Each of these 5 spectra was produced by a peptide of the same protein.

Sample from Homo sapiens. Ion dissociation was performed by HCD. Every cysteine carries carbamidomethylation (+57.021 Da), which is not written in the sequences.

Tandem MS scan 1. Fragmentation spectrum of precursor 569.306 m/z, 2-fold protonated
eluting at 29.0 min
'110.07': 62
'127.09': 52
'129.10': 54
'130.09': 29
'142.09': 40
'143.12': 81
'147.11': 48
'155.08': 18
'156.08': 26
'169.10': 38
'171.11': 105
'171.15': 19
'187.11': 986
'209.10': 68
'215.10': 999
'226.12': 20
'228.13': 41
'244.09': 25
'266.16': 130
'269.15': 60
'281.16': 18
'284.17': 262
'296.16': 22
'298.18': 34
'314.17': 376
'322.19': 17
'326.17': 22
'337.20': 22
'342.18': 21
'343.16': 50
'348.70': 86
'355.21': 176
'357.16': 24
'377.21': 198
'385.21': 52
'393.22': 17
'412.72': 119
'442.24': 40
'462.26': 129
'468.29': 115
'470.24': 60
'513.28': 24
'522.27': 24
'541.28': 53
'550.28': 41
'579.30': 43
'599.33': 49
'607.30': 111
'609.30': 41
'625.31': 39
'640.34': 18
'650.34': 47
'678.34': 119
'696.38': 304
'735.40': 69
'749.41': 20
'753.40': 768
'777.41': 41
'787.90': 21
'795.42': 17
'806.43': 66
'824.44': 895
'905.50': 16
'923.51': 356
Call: DVVAGPMLAHK
Chance of being right: 99%
Peak labels: y1 147.11 | y2 284.17 | y3 355.21 | y4 468.29 | y5 599.33 | y6 696.38 | y6++ 348.70 | y7 753.40 | y7++ 377.21 | y8 824.44 | y8++ 412.72 | y9 923.51 | y9++ 462.26 | b2 215.10 | b3 314.17 | b4 385.21 | y1-H2O 129.10 | y1-NH3 130.09 | y2-H2O 266.16 | y3-H2O 337.20 | b3-H2O 296.16 | a2 187.11 | int GP-CO 127.09 | int VA-CO 143.12 | int GP 155.08 | int VA 171.11 | int AH 209.10 | int AGP 226.12 | int VAG 228.13 | int LAH 322.19 | int PML 342.18 | int AGPM 357.16 | int PMLAH 550.28 | imm. H 110.07

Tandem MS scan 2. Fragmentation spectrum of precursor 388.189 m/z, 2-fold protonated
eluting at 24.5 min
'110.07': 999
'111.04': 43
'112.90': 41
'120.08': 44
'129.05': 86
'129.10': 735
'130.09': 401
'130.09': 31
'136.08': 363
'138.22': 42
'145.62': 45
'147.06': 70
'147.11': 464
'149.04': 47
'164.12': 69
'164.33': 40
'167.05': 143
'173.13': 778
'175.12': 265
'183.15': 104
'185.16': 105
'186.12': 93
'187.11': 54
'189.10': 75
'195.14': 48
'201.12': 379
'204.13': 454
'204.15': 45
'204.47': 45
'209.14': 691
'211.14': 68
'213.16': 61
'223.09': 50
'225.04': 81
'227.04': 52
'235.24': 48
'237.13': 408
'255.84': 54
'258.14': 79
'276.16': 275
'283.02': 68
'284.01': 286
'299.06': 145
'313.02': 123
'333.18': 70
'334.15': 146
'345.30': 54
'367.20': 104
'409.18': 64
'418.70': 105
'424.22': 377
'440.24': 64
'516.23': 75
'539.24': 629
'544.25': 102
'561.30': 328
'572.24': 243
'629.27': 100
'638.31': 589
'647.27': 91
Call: HVN(+0.98)GYGK
Chance of being right: 99%
Peak labels: y1 147.11 | y2 204.13 | y3 367.20 | y4 424.22 | y5 539.24 | y6 638.31 | b2 237.13 | b4 409.18 | b5 572.24 | b6 629.27 | y1-H2O 129.10 | y1-NH3 130.09 | y2-H2O 186.12 | y2-NH3 187.11 | b3-H2O 334.15 | a2 209.14 | a5 544.25 | imm. H 110.07 | imm. Y 136.08

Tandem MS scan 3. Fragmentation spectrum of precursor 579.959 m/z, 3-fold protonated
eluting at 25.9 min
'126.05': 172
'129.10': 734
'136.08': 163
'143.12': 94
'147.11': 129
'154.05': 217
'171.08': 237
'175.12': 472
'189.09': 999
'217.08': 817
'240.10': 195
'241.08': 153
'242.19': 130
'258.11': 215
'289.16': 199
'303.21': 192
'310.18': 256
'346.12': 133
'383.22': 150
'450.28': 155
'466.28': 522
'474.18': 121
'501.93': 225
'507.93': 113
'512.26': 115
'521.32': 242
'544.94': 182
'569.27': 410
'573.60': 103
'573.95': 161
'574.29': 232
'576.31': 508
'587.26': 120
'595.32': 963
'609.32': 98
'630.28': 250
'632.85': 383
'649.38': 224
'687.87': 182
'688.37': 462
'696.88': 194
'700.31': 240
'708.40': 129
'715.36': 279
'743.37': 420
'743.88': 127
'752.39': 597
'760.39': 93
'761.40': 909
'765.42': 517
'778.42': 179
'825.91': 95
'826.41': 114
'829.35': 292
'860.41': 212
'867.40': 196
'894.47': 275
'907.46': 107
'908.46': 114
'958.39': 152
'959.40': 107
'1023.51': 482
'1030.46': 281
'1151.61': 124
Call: SEEQLKEEGIEYKVG
Chance of being right: 90%
Peak labels: y4 466.28 | y5 595.32 | y6 708.40 | y7 765.42 | y7++ 383.22 | y8 894.47 | y9 1023.51 | y9++ 512.26 | y10 1151.61 | y10++ 576.31 | y11++ 632.85 | y12++ 696.88 | y13++ 761.40 | y13+++ 507.93 | y14++ 825.91 | b2 217.08 | b3 346.12 | b4 474.18 | b5 587.26 | b6 715.36 | b9 1030.46 | y5-H2O++ 289.16 | y12-H2O++ 687.87 | y12-NH3++ 688.37 | y13-H2O++ 752.39 | b5-H2O 569.27 | b7-H2O 826.41 | a2 189.09 | precursor-H2O+++ 573.95 | precursor-NH3+++ 574.29 | imm. Y 136.08

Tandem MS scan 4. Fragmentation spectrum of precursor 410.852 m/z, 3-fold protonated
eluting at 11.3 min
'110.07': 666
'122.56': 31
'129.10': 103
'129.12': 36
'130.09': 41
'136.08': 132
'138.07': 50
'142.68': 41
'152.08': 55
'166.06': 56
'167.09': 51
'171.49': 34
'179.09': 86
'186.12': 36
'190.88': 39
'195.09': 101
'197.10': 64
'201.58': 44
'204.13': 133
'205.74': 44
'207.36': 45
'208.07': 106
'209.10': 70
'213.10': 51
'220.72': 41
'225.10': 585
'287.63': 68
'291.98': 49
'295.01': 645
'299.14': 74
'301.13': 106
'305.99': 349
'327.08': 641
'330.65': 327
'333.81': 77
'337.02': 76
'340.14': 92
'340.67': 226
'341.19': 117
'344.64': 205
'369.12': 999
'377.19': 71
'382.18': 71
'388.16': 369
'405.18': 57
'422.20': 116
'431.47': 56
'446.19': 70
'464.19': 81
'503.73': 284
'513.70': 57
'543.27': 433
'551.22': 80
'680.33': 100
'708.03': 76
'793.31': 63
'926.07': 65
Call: SHYYHMAHGK
Chance of being right: 99%
Peak labels: y2 204.13 | y3 341.19 | y5 543.27 | y6 680.33 | y6++ 340.67 | y7++ 422.20 | y8++ 503.73 | b2 225.10 | b3 388.16 | b4 551.22 | b5++ 344.64 | y1-H2O 129.10 | y1-NH3 130.09 | y2-H2O 186.12 | a2 197.10 | precursor-NH3+++ 405.18 | int HG-CO 167.09 | int HG 195.09 | int AH 209.10 | int HY 301.13 | int HMA 340.14 | int HYY 464.19 | imm. H 110.07 | imm. Y 136.08

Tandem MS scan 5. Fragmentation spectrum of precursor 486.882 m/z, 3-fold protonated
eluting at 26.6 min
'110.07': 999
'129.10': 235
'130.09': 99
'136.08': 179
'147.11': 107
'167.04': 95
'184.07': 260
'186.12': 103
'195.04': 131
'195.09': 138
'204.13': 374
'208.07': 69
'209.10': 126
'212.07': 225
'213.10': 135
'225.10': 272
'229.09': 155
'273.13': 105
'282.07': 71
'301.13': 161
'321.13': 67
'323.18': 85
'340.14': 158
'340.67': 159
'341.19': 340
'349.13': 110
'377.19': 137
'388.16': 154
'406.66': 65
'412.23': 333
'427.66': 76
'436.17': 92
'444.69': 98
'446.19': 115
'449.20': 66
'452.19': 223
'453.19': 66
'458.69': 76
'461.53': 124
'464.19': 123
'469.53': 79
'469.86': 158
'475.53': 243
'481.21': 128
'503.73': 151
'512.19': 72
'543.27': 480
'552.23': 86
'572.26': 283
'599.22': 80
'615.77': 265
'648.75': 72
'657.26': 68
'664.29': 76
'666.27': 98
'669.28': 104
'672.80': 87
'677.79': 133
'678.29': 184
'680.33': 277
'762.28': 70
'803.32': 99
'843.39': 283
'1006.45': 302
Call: NNSHYYHMAHGK
Chance of being right: 99%
Peak labels: y1 147.11 | y2 204.13 | y3 341.19 | y4 412.23 | y5 543.27 | y6 680.33 | y6++ 340.67 | y7 843.39 | y8 1006.45 | y8++ 503.73 | y9++ 572.26 | y10++ 615.77 | y11++ 672.80 | b2 229.09 | b4 453.19 | b7++ 458.69 | y1-H2O 129.10 | y1-NH3 130.09 | y2-H2O 186.12 | y3-H2O 323.18 | y11-NH3++ 664.29 | b2-NH3 212.07 | b5-NH3 599.22 | b6-NH3 762.28 | precursor-NH3+++ 481.21 | int HG 195.09 | int AH 209.10 | int SH 225.10 | int HY-CO 273.13 | int HY 301.13 | int HMA 340.14 | int SHY 388.16 | int HYY 464.19 | imm. H 110.07 | imm. Y 136.08

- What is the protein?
  Dihydrolipoyl dehydrogenase, mitochondrial (DLD, P09622).

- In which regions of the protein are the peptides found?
  NNSHYYHMAHGK (93-104), SHYYHMAHGK (95-104), HVNGYGK (149-155), DVVAGPMLAHK (355-365), SEEQLKEEGIEYKVG (405-419).

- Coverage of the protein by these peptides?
  Residues covered: 45; residues in the protein: 509; coverage: 9%.